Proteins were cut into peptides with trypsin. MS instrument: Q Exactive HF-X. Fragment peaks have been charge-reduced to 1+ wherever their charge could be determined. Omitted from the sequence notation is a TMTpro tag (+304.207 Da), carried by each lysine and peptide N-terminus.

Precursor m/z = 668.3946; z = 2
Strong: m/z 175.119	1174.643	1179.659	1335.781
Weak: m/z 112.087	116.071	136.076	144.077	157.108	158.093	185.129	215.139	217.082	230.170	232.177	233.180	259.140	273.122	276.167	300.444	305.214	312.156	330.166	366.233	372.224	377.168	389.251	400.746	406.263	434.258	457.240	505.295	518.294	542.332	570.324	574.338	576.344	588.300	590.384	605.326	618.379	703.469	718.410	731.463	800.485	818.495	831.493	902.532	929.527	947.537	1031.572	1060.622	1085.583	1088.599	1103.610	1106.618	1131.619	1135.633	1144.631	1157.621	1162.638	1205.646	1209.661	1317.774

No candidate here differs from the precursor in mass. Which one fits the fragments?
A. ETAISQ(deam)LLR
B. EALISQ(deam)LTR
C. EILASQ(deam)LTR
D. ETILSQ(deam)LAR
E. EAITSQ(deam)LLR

Answer: B

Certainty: 99%
What each peak is: imm(R-17) (112.087), y1-18 (157.108), y1-17 (158.093), y1 (175.119), y2-17 (259.140), y2 (276.167), cleaved tag (305.214), internal ISQ(deam)-18 (312.156), internal ISQ(deam) (330.166), y3-17 (372.224), y3 (389.251), a1 (406.263), b1 (434.258), b2 (505.295), y4 (518.294), y5-17 (588.300), a3 (590.384), y5 (605.326), b3 (618.379), a4 (703.469), y6 (718.410), b4 (731.463), b5-18 (800.485), b5 (818.495), y7 (831.493), y8 (902.532), b6-18 (929.527), b6 (947.537), b7 (1060.622), precursor (1335.781)